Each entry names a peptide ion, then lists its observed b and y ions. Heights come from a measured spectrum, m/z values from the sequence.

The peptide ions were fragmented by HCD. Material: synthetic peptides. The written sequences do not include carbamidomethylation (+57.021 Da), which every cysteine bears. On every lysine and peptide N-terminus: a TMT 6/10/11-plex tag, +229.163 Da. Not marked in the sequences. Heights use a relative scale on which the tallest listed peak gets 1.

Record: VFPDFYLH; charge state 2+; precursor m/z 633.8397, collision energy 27
BEGIN PEAKS
156.0768 ... 1.000 "y1"
1111.6025 ... 0.450 "b7"
998.5185 ... 0.380 "b6"
269.1608 ... 0.280 "y2"
835.4551 ... 0.280 "b5"
688.3867 ... 0.270 "b4"
476.3070 ... 0.100 "b2"
579.2925 ... 0.070 "y4"
329.2386 ... 0.060 "b1"
432.2242 ... 0.030 "y3"
791.3723 ... 0.030 "y6"
938.4407 ... 0.020 "y7"
END PEAKS

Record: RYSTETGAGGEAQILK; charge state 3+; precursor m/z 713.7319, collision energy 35
BEGIN PEAKS
489.3598 ... 1.000 "y2"
669.8280 ... 0.730 "b11^2+"
376.2757 ... 0.620 "y1"
602.4438 ... 0.530 "y3"
769.3759 ... 0.430 "b13^2+"
705.3466 ... 0.310 "b12^2+"
605.3067 ... 0.270 "b10^2+"
730.5024 ... 0.250 "y4"
801.5396 ... 0.190 "y5"
576.7960 ... 0.170 "b9^2+"
1338.6487 ... 0.170 "b11"
512.7667 ... 0.160 "b7^2+"
548.2852 ... 0.150 "b8^2+"
1409.6858 ... 0.100 "b12"
433.7321 ... 0.090 "b5^2+"
866.4570 ... 0.080 "b5"
1209.6061 ... 0.080 "b10"
825.9179 ... 0.070 "b14^2+"
1024.5261 ... 0.070 "b7"
1095.5632 ... 0.070 "b8"
1044.6251 ... 0.060 "y8"
1152.5847 ... 0.060 "b9"
1537.7444 ... 0.060 "b13"
386.2713 ... 0.040 "b1"
484.2560 ... 0.040 "b6^2+"
930.5822 ... 0.030 "y6"
967.5046 ... 0.030 "b6"
987.6036 ... 0.030 "y7"
245.1835 ... 0.020 "y2^2+"
882.4599 ... 0.020 "b15^2+"
1172.6836 ... 0.020 "y10"
1273.7313 ... 0.020 "y11"
318.6870 ... 0.010 "b3^2+"
369.2108 ... 0.010 "b4^2+"
636.3667 ... 0.010 "b3"
737.4144 ... 0.010 "b4"
1115.6622 ... 0.010 "y9"
END PEAKS

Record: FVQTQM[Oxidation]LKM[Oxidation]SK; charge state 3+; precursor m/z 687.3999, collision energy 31
BEGIN PEAKS
377.2386 ... 1.000 "b1"
476.3070 ... 0.857 "b2"
678.3932 ... 0.857 "y7^2+"
725.9282 ... 0.714 "b8^2+"
842.4805 ... 0.714 "y10^2+"
376.2757 ... 0.571 "y1"
463.3078 ... 0.571 "y2"
604.3656 ... 0.571 "b3"
792.9463 ... 0.571 "y9^2+"
833.4719 ... 0.428 "b5"
484.3042 ... 0.286 "y4^2+"
540.8462 ... 0.286 "y5^2+"
610.3431 ... 0.286 "y3"
614.3639 ... 0.286 "y6^2+"
705.4133 ... 0.286 "b4"
980.5073 ... 0.143 "b6"
1093.5913 ... 0.143 "b7"
END PEAKS

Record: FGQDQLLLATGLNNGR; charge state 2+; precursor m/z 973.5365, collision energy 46
BEGIN PEAKS
677.3456 ... 1.000 "b4"
805.4042 ... 0.760 "b5"
918.4882 ... 0.390 "b6"
377.2386 ... 0.370 "b1"
175.1190 ... 0.320 "y1"
562.3187 ... 0.290 "b3"
434.2601 ... 0.260 "b2"
1031.5723 ... 0.160 "b7"
232.1404 ... 0.130 "y2"
630.3318 ... 0.130 "y6"
802.4166 ... 0.110 "y8"
346.1833 ... 0.100 "y3"
460.2263 ... 0.080 "y4"
1269.7274 ... 0.080 "y12"
731.3795 ... 0.070 "y7"
915.5007 ... 0.070 "y9"
1028.5847 ... 0.050 "y10"
573.3104 ... 0.040 "y5"
1141.6688 ... 0.030 "y11"
1144.6564 ... 0.030 "b8"
1569.8344 ... 0.010 "y15"
END PEAKS

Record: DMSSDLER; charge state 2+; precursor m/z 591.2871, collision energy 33
BEGIN PEAKS
765.3286 ... 1.000 "b5"
417.2456 ... 0.970 "y3"
175.1190 ... 0.750 "y1"
1007.4553 ... 0.260 "b7"
345.1971 ... 0.240 "b1"
878.4127 ... 0.190 "b6"
837.3771 ... 0.180 "y7"
476.2376 ... 0.070 "b2"
563.2697 ... 0.060 "b3"
650.3017 ... 0.050 "b4"
706.3366 ... 0.050 "y6"
304.1616 ... 0.030 "y2"
619.3046 ... 0.030 "y5"
532.2725 ... 0.010 "y4"
END PEAKS

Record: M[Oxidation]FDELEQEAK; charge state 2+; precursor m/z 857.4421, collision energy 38
BEGIN PEAKS
447.3128 ... 1.000 "y2"
376.2757 ... 0.900 "y1"
1075.5833 ... 0.290 "y7"
833.4566 ... 0.260 "y5"
704.4140 ... 0.250 "y4"
377.2056 ... 0.240 "b1"
576.3555 ... 0.240 "y3"
639.3010 ... 0.110 "b3"
1190.6102 ... 0.090 "y8"
1337.6786 ... 0.080 "y9"
768.3436 ... 0.070 "b4"
524.2740 ... 0.030 "b2"
881.4276 ... 0.030 "b5"
1010.4702 ... 0.030 "b6"
1267.5714 ... 0.020 "b8"
END PEAKS

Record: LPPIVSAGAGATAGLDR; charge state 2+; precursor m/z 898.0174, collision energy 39
BEGIN PEAKS
343.2543 ... 1.000 "b1"
1452.7805 ... 0.500 "y16"
726.8939 ... 0.390 "y16^2+"
175.1190 ... 0.330 "y1"
1046.5225 ... 0.270 "y12"
1145.5909 ... 0.190 "y13"
1355.7278 ... 0.160 "y15"
888.4534 ... 0.150 "y10"
959.4905 ... 0.100 "y11"
440.3070 ... 0.090 "b2"
760.3948 ... 0.080 "y8"
1258.6750 ... 0.060 "y14"
531.2885 ... 0.050 "y5"
650.4438 ... 0.050 "b4"
460.2514 ... 0.040 "y4"
632.3362 ... 0.040 "y6"
831.4319 ... 0.040 "y9"
678.3675 ... 0.030 "y15^2+"
749.5123 ... 0.030 "b5"
290.1459 ... 0.020 "y2"
703.3734 ... 0.020 "y7"
403.2299 ... 0.010 "y3"
836.5443 ... 0.010 "b6"
END PEAKS

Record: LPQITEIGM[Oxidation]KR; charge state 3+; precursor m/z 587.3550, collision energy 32
BEGIN PEAKS
709.4053 ... 1.000 "y10^2+"
343.2543 ... 0.741 "b1"
425.2625 ... 0.309 "y5^2+"
911.5400 ... 0.296 "b6"
568.3656 ... 0.173 "b3"
175.1190 ... 0.123 "y1"
681.4497 ... 0.099 "b4"
793.4730 ... 0.099 "b10^2+"
266.6920 ... 0.086 "y2^2+"
782.4974 ... 0.049 "b5"
596.8497 ... 0.037 "y8^2+"
660.8790 ... 0.037 "y9^2+"
736.4337 ... 0.037 "y4"
540.3077 ... 0.025 "y7^2+"
849.5178 ... 0.025 "y5"
1024.6240 ... 0.025 "b7"
1079.6080 ... 0.025 "y7"
440.3070 ... 0.012 "b2"
489.7838 ... 0.012 "y6^2+"
978.5604 ... 0.012 "y6"
1081.6455 ... 0.012 "b8"
END PEAKS

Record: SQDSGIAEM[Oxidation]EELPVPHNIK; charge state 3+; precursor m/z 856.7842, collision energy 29
BEGIN PEAKS
837.5144 ... 1.000 "y5"
419.2608 ... 0.750 "y5^2+"
817.4253 ... 0.500 "b6"
1033.6356 ... 0.500 "y7"
603.4027 ... 0.400 "y3"
888.4624 ... 0.375 "b7"
1017.5050 ... 0.350 "b8"
376.2757 ... 0.275 "y1"
370.7345 ... 0.200 "y4^2+"
489.3598 ... 0.175 "y2"
517.3214 ... 0.150 "y7^2+"
560.2878 ... 0.150 "b3"
704.3412 ... 0.150 "b5"
1422.6256 ... 0.150 "b11"
740.4617 ... 0.125 "y4"
1535.7097 ... 0.125 "b12"
573.8635 ... 0.100 "y8^2+"
936.5828 ... 0.075 "y6"
1164.5404 ... 0.075 "b9"
1731.8308 ... 0.050 "b14"
317.2022 ... 0.025 "b1"
1146.7196 ... 0.025 "y8"
1293.5830 ... 0.025 "b10"
END PEAKS

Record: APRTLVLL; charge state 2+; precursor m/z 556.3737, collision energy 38
BEGIN PEAKS
434.2843 ... 1.000 "b6^2+"
490.8264 ... 0.960 "b7^2+"
245.1860 ... 0.550 "y2"
301.2073 ... 0.480 "b1"
811.5400 ... 0.470 "y7"
384.7501 ... 0.410 "b5^2+"
867.5613 ... 0.230 "b6"
328.2081 ... 0.200 "b4^2+"
132.1019 ... 0.180 "y1"
768.4929 ... 0.090 "b5"
980.6454 ... 0.060 "b7"
554.3612 ... 0.040 "b3"
406.2737 ... 0.030 "y7^2+"
344.2544 ... 0.020 "y3"
655.4089 ... 0.020 "b4"
END PEAKS